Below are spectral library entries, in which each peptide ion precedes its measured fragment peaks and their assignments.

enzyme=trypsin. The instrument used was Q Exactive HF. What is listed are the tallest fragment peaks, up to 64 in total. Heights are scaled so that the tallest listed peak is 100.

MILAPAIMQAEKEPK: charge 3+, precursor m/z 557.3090
120.081, int 7
129.103, int 25 (y1-H2O)
130.087, int 4 (y1-NH3)
131.082, int 2
136.076, int 8
141.102, int 13 (AP-CO internal)
143.118, int 6
147.113, int 9 (y1)
157.134, int 9 (LA-CO internal)
169.097, int 34 (AP internal)
169.134, int 3
172.116, int 37
173.129, int 3
175.119, int 5
185.129, int 7 (LA internal)
185.165, int 2
199.181, int 6 (IL-CO internal)
201.124, int 3
215.140, int 2
216.098, int 2
217.137, int 100 (a2)
219.133, int 2
226.155, int 7 (y2-H2O)
227.176, int 6 (IL internal)
230.150, int 2 (EK-CO internal)
240.135, int 8 (APA internal)
244.166, int 37 (y2)
245.132, int 25 (b2)
258.145, int 2 (EK internal)
282.181, int 18 (LAP internal)
325.224, int 3
353.219, int 6 (LAPA internal)
355.198, int 5 (y3-H2O)
358.216, int 6 (b3)
373.206, int 3 (y3)
413.223, int 3 (PAIM internal)
414.557, int 3
480.743, int 3 (y8++)
501.305, int 4 (y4)
537.288, int 4 (y9++)
541.281, int 3 (PAIMQ internal)
569.261, int 2
572.804, int 3 (y10++)
612.322, int 4 (y11-H2O++)
613.318, int 3 (y5-NH3)
621.333, int 49 (y11++)
630.347, int 3 (y5)
656.852, int 10 (y12++)
701.384, int 8 (y6)
713.394, int 5 (y13++)
717.323, int 5
784.510, int 2
812.413, int 6 (y7-NH3)
829.443, int 8 (y7)
830.427, int 5
869.462, int 2
884.534, int 4
960.484, int 18 (y8)
980.485, int 3
998.497, int 7
1073.567, int 8 (y9)
1144.604, int 5 (y10)
1241.660, int 6 (y11)
1242.647, int 4
Certainty: almost certain, 99%

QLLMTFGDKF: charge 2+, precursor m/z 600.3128
84.045, int 9 (immonium Q-NH3)
84.082, int 13 (immonium K-NH3)
86.097, int 100 (immonium L/I)
97.187, int 3
101.072, int 7 (a1)
102.056, int 4
104.054, int 10 (immonium M)
110.072, int 4
120.081, int 21 (immonium F)
129.066, int 4
129.103, int 46
130.087, int 3
131.118, int 13
136.076, int 8
141.066, int 3
147.113, int 6
159.092, int 2
166.087, int 4 (y1)
169.134, int 6
175.119, int 5
196.145, int 13
197.129, int 16
199.181, int 4 (LL-CO internal)
214.156, int 26 (a2)
217.137, int 5
221.128, int 3 (TF-CO internal)
224.140, int 10 (b2-H2O)
225.124, int 8 (b2-NH3)
226.119, int 7
227.175, int 2 (LL internal)
233.096, int 3 (MT internal)
242.151, int 24 (b2)
244.130, int 5 (DK internal)
249.124, int 3 (TF internal)
262.140, int 4
283.141, int 6
294.182, int 9 (y2)
301.153, int 3 (GDK internal)
310.212, int 3
320.124, int 3 (FGD internal)
337.224, int 6 (b3-H2O)
338.209, int 10 (b3-NH3)
355.235, int 7 (b3)
357.178, int 4
375.223, int 3
421.173, int 4 (TFGD internal)
441.772, int 5
448.219, int 4 (y4-H2O)
466.230, int 6 (y4)
468.268, int 3 (b4-H2O)
470.262, int 3
534.314, int 2
551.304, int 3
591.304, int 2 (precursor-H2O++)
602.356, int 4
613.299, int 6 (y5)
714.347, int 10 (y6)
731.394, int 5
844.481, int 5
845.369, int 5
888.429, int 4 (b8-H2O)
957.564, int 9
958.474, int 3 (y8)
959.453, int 2
Certainty: almost certain, 99%

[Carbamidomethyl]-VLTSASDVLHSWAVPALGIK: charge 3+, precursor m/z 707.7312
147.113, int 12 (y1)
159.092, int 4 (immonium W)
169.097, int 6 (PA internal)
169.170, int 3
173.129, int 5
175.119, int 6
177.102, int 4
197.129, int 4 (VP internal)
197.165, int 7
201.123, int 5
215.139, int 10 (LT internal)
242.151, int 6 (ALG internal)
242.186, int 100 (a2)
243.133, int 7
260.197, int 5 (y2)
270.181, int 19 (b2)
282.181, int 5 (PAL internal)
317.219, int 12 (y3)
333.155, int 7
339.202, int 10 (AVPA internal)
371.229, int 7 (b3)
430.303, int 8 (y4)
432.223, int 4
452.286, int 4 (PALGI internal)
462.182, int 4
543.238, int 4
561.249, int 5
589.837, int 8 (y11++)
598.393, int 44 (y6)
646.379, int 3 (y12++)
656.324, int 3
674.335, int 4
694.368, int 3
695.917, int 3 (y13++)
697.463, int 6 (y7)
710.349, int 4
747.367, int 8
753.407, int 5
768.502, int 8 (y8)
778.468, int 4
783.400, int 3
796.942, int 5 (y15++)
800.454, int 8
811.393, int 7
832.466, int 4 (y16++)
874.410, int 4
875.978, int 10 (y17++)
898.425, int 5
908.510, int 3
917.501, int 5 (y18-H2O++)
926.502, int 34 (y18++)
954.579, int 11 (y9)
974.043, int 4 (y19-H2O++)
974.531, int 5 (y19-NH3++)
983.045, int 8 (y19++)
1018.550, int 3
1023.540, int 5
1041.611, int 23 (y10)
1153.564, int 4
1155.545, int 7
1170.606, int 9
1178.669, int 18 (y11)
1254.611, int 14
1291.751, int 7 (y12)
Certainty: highly likely, 85%

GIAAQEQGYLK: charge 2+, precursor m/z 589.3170
84.045, int 12 (immonium E-H2O)
84.081, int 21 (immonium K-NH3)
86.097, int 81 (immonium L/I)
87.056, int 4
88.040, int 4
101.072, int 21 (immonium Q)
102.055, int 6 (immonium E)
104.054, int 4
110.072, int 23
115.087, int 13 (AA-CO internal)
120.081, int 11
129.066, int 4
129.103, int 26 (y1-H2O)
130.087, int 13 (y1-NH3)
136.076, int 26 (immonium Y)
141.102, int 4
143.082, int 11 (AA internal)
143.118, int 100 (a2)
145.097, int 3
147.113, int 27 (y1)
155.118, int 4
157.134, int 4
158.093, int 4 (QG-CO internal)
169.097, int 5
169.134, int 4
171.113, int 63 (b2)
173.092, int 4
175.119, int 12
183.113, int 5
183.150, int 4
185.092, int 7
186.088, int 7 (QG internal)
197.129, int 7
200.103, int 6 (AQ internal)
200.139, int 15
201.124, int 5
223.108, int 5
226.119, int 4
242.150, int 34 (b3)
246.128, int 9
251.104, int 4
258.109, int 4 (QE internal)
260.197, int 11 (y2)
271.141, int 4 (AAQ internal)
280.129, int 4
313.187, int 4 (b4)
424.218, int 7 (b5-NH3)
426.162, int 5
431.709, int 6
432.202, int 4
480.283, int 13 (y4)
591.317, int 6 (y5-NH3)
608.342, int 9 (y5)
719.363, int 3
737.384, int 17 (y6)
755.410, int 4
790.390, int 8
798.414, int 6
848.415, int 12 (y7-NH3)
862.408, int 5
865.443, int 12 (y7)
936.480, int 16 (y8)
950.435, int 9
1007.519, int 20 (y9)
Certainty: almost certain, 99%

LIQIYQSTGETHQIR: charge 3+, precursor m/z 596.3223
129.066, int 7
129.103, int 17
130.066, int 18
130.087, int 7
131.118, int 8
136.076, int 82 (immonium Y)
143.118, int 15
147.113, int 12
159.077, int 7 (TG internal)
171.113, int 9
173.129, int 11
175.119, int 28 (y1)
181.097, int 20
187.072, int 5 (GE internal)
196.145, int 13
197.129, int 18
198.088, int 5 (QS-H2O internal)
199.181, int 100 (a2)
201.124, int 10
214.155, int 37 (IQ-CO internal)
216.098, int 5 (QS internal)
224.140, int 9
225.123, int 6
227.176, int 25 (b2)
242.150, int 30 (IQ internal)
246.128, int 5
249.160, int 10
274.122, int 6
275.102, int 7
277.159, int 7
288.203, int 10 (y2)
292.130, int 25 (YQ internal)
355.235, int 32 (b3)
405.216, int 9 (QIY internal)
416.263, int 13 (y3)
420.721, int 6 (y7++)
471.244, int 8 (y8++)
498.230, int 12
505.760, int 5 (y9-H2O++)
514.762, int 16 (y9++)
514.929, int 10
515.262, int 22
553.321, int 16 (y4)
561.273, int 8
569.784, int 13 (y10-H2O++)
570.279, int 21 (y10-NH3++)
573.280, int 5
642.804, int 9
654.371, int 21 (y5)
660.323, int 13 (y11++)
672.337, int 9
723.429, int 7
771.887, int 8 (y13-H2O++)
772.387, int 14 (y13-NH3++)
783.411, int 5 (y6)
839.356, int 5
840.435, int 30 (y7)
877.463, int 7
941.481, int 24 (y8)
1011.498, int 5
1028.515, int 53 (y9)
1139.543, int 8 (y10-NH3)
1156.573, int 15 (y10)
1319.636, int 19 (y11)
Certainty: almost certain, 99%